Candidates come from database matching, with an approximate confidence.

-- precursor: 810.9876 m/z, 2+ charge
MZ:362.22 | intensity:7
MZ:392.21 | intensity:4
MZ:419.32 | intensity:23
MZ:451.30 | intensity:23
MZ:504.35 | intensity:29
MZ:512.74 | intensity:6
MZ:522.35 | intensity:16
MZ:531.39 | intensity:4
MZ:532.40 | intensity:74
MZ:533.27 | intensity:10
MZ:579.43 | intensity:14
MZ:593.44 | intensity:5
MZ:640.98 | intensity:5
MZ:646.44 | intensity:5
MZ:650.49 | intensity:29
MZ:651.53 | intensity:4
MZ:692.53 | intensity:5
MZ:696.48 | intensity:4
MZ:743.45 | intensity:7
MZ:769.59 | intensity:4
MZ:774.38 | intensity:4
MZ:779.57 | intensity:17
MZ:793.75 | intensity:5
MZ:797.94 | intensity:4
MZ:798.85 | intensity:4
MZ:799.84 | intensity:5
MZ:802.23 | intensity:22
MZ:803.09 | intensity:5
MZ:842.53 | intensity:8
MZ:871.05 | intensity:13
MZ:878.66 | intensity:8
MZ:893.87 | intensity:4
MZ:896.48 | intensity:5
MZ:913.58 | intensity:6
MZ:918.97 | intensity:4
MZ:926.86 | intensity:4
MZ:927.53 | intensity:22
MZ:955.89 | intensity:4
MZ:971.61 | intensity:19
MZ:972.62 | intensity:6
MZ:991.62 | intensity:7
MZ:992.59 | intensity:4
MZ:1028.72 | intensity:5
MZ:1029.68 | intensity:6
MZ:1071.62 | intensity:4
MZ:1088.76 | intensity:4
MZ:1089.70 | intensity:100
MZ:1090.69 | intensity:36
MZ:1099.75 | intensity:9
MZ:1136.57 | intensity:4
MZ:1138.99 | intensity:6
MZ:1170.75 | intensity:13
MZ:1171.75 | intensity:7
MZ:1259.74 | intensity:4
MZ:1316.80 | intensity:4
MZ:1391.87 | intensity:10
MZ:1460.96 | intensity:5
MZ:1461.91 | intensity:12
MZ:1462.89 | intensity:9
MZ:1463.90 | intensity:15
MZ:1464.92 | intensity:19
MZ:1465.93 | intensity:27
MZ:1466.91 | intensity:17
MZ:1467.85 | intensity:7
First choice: [+304.2071]-GGIPNVEGAAK[+304.2071] (confidence 99%)
Formula: C59[13C]14H123N15[15N]4O21
Calculated mass: 1619.9492 Da
Cleavages seen: 9 of 10
Source protein: Guanine nucleotide-binding protein-like 3 (GNL3, Q9BVP2)
Organism: Homo sapiens
Measured neutral mass: 1619.961 Da
Stretches of unproven order: P4-N5
Peak labels:
MZ:362.22 | intensity:7 | ion:b1
MZ:392.21 | intensity:4 | ion:unknown
MZ:419.32 | intensity:23 | ion:b2
MZ:451.30 | intensity:23 | ion:y1
MZ:504.35 | intensity:29 | ion:a3 or y2-H2O
MZ:512.74 | intensity:6 | ion:unknown
MZ:522.35 | intensity:16 | ion:y2
MZ:531.39 | intensity:4 | ion:unknown
MZ:532.40 | intensity:74 | ion:b3
MZ:533.27 | intensity:10 | ion:b3 isotope
MZ:579.43 | intensity:14 | ion:unknown
MZ:593.44 | intensity:5 | ion:y3
MZ:640.98 | intensity:5 | ion:unknown
MZ:646.44 | intensity:5 | ion:unknown
MZ:650.49 | intensity:29 | ion:y4
MZ:651.53 | intensity:4 | ion:y4 isotope
MZ:692.53 | intensity:5 | ion:unknown
MZ:696.48 | intensity:4 | ion:unknown
MZ:743.45 | intensity:7 | ion:b5
MZ:769.59 | intensity:4 | ion:unknown
MZ:774.38 | intensity:4 | ion:unknown
MZ:779.57 | intensity:17 | ion:y5
MZ:793.75 | intensity:5 | ion:unknown
MZ:797.94 | intensity:4 | ion:unknown
MZ:798.85 | intensity:4 | ion:unknown
MZ:799.84 | intensity:5 | ion:unknown
MZ:802.23 | intensity:22 | ion:prec-H2O++
MZ:803.09 | intensity:5 | ion:unknown
MZ:842.53 | intensity:8 | ion:b6
MZ:871.05 | intensity:13 | ion:unknown
MZ:878.66 | intensity:8 | ion:y6
MZ:893.87 | intensity:4 | ion:unknown
MZ:896.48 | intensity:5 | ion:unknown
MZ:913.58 | intensity:6 | ion:unknown
MZ:918.97 | intensity:4 | ion:unknown
MZ:926.86 | intensity:4 | ion:unknown
MZ:927.53 | intensity:22 | ion:unknown
MZ:955.89 | intensity:4 | ion:unknown
MZ:971.61 | intensity:19 | ion:b7
MZ:972.62 | intensity:6 | ion:b7 isotope
MZ:991.62 | intensity:7 | ion:unknown
MZ:992.59 | intensity:4 | ion:unknown
MZ:1028.72 | intensity:5 | ion:b8
MZ:1029.68 | intensity:6 | ion:unknown
MZ:1071.62 | intensity:4 | ion:unknown
MZ:1088.76 | intensity:4 | ion:unknown
MZ:1089.70 | intensity:100 | ion:y8
MZ:1090.69 | intensity:36 | ion:y8 isotope
MZ:1099.75 | intensity:9 | ion:b9
MZ:1136.57 | intensity:4 | ion:unknown
MZ:1138.99 | intensity:6 | ion:unknown
MZ:1170.75 | intensity:13 | ion:b10
MZ:1171.75 | intensity:7 | ion:b10 isotope
MZ:1259.74 | intensity:4 | ion:y10
MZ:1316.80 | intensity:4 | ion:unknown
MZ:1391.87 | intensity:10 | ion:unknown
MZ:1460.96 | intensity:5 | ion:unknown
MZ:1461.91 | intensity:12 | ion:unknown
MZ:1462.89 | intensity:9 | ion:unknown
MZ:1463.90 | intensity:15 | ion:unknown
MZ:1464.92 | intensity:19 | ion:unknown
MZ:1465.93 | intensity:27 | ion:unknown
MZ:1466.91 | intensity:17 | ion:unknown
MZ:1467.85 | intensity:7 | ion:unknown

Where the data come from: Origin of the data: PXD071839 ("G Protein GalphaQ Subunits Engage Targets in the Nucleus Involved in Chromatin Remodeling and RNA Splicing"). In terms of species, the sample is from Homo sapiens. Conditions of this sample: strain: HEK293A; material: cells; extract: streptavidin pulldown of biotinylated proteins; multiplexed conditions: Galphaq(Q209L)-TurboID, Galphaq(wild type)-TurboID, TurboID-CaaX control. Peptides were generated by digestion with trypsin. Note that the data were acquired on Orbitrap Fusion with CID fragmentation. MS2 resolution: low (0.5 m/z tolerance).